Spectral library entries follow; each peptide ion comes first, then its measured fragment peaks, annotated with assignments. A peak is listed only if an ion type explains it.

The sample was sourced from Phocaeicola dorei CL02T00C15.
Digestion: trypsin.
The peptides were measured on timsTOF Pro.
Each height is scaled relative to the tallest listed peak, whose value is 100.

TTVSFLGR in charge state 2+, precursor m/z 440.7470
m/z 284.16 (I 7) b3-H2O+
m/z 288.15 (I 3) TVS internal
m/z 345.22 (I 4) y3+
m/z 492.30 (I 22) y4+
m/z 579.33 (I 100) y5+
m/z 660.39 (I 5) y6-H2O+
m/z 661.37 (I 4) y6-NH3+
m/z 678.39 (I 86) y6+
m/z 688.37 (I 4) b7-H2O+
m/z 762.43 (I 5) y7-NH3+
m/z 779.43 (I 11) y7+
Probability correct: 0.99

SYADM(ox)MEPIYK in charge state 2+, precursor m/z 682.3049
m/z 223.11 (I 46) a2+
m/z 310.18 (I 28) y2+
m/z 334.11 (I 26) ADM(ox) internal
m/z 437.17 (I 21) b4+
m/z 464.22 (I 26) y7++
m/z 520.32 (I 72) y4+
m/z 525.25 (I 27) y9-CH4SO++
m/z 557.25 (I 62) y9++
m/z 584.20 (I 26) b5+
m/z 649.36 (I 71) y5+
m/z 650.30 (I 43) precursor-CH4SO++
m/z 650.80 (I 44) precursor-CH4SO++ 13C
m/z 673.78 (I 18) precursor-NH3++
m/z 780.40 (I 70) y6+
m/z 844.28 (I 39) b7+
m/z 927.44 (I 38) y7+
m/z 1042.45 (I 20) y8+
m/z 1113.49 (I 100) y9+
Probability correct: 0.98

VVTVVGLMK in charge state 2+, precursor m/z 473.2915
m/z 278.15 (I 6) y2+
m/z 282.18 (I 5) b3-H2O+
m/z 391.24 (I 13) y3+
m/z 431.23 (I 4) y4-NH3+
m/z 547.32 (I 20) y5+
m/z 646.40 (I 10) y6+
m/z 747.44 (I 100) y7+
m/z 846.52 (I 19) y8+
Probability correct: 0.99

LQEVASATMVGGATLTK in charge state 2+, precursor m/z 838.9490
m/z 242.15 (I 9) b2+
m/z 357.18 (I 16) QEV internal
m/z 361.25 (I 11) y3+
m/z 371.19 (I 100) b3+
m/z 428.22 (I 10) QEVA internal
m/z 442.26 (I 15) a4+
m/z 462.29 (I 21) y4+
m/z 470.26 (I 81) b4+
m/z 524.27 (I 5) b5-NH3+
m/z 533.33 (I 7) y5+
m/z 541.30 (I 50) b5+
m/z 590.35 (I 15) y6+
m/z 604.31 (I 15) y13++
m/z 610.32 (I 16) b6-H2O+
m/z 611.31 (I 12) b6-NH3+
m/z 628.33 (I 23) b6+
m/z 647.37 (I 67) y7+
m/z 681.35 (I 23) b7-H2O+
m/z 699.36 (I 19) b7+
m/z 746.44 (I 25) y8+
m/z 773.40 (I 6) y16-H2O++
m/z 773.88 (I 6) y16-NH3++
m/z 782.41 (I 23) y16++
m/z 783.40 (I 8) b8-NH3+
m/z 800.42 (I 7) b8+
m/z 829.94 (I 15) precursor-H2O++
m/z 830.44 (I 23) precursor-NH3++
m/z 877.48 (I 38) y9+
m/z 913.43 (I 8) b9-H2O+
m/z 978.53 (I 33) y10+
m/z 1030.52 (I 6) b10+
m/z 1049.56 (I 16) y11+
m/z 1136.60 (I 34) y12+
m/z 1207.64 (I 14) y13+
Probability correct: 0.99

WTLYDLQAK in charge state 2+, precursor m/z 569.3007
m/z 218.15 (I 3) y2+
m/z 260.14 (I 7) a2+
m/z 270.12 (I 14) b2-H2O+
m/z 279.10 (I 6) YD internal
m/z 288.13 (I 11) b2+
m/z 329.18 (I 14) y3-NH3+
m/z 346.21 (I 14) y3+
m/z 383.21 (I 3) b3-H2O+
m/z 392.18 (I 12) LYD internal
m/z 401.22 (I 5) b3+
m/z 428.21 (I 4) DLQA internal
m/z 459.29 (I 27) y4+
m/z 476.26 (I 8) y8++
m/z 520.24 (I 10) YDLQ internal
m/z 557.29 (I 4) y5-NH3+
m/z 560.79 (I 19) precursor-NH3++
m/z 574.32 (I 59) y5+
m/z 720.35 (I 7) y6-NH3+
m/z 737.38 (I 88) y6+
m/z 832.45 (I 3) y7-H2O+
m/z 850.47 (I 100) y7+
m/z 934.50 (I 5) y8-NH3+
m/z 951.52 (I 54) y8+
Probability correct: 0.99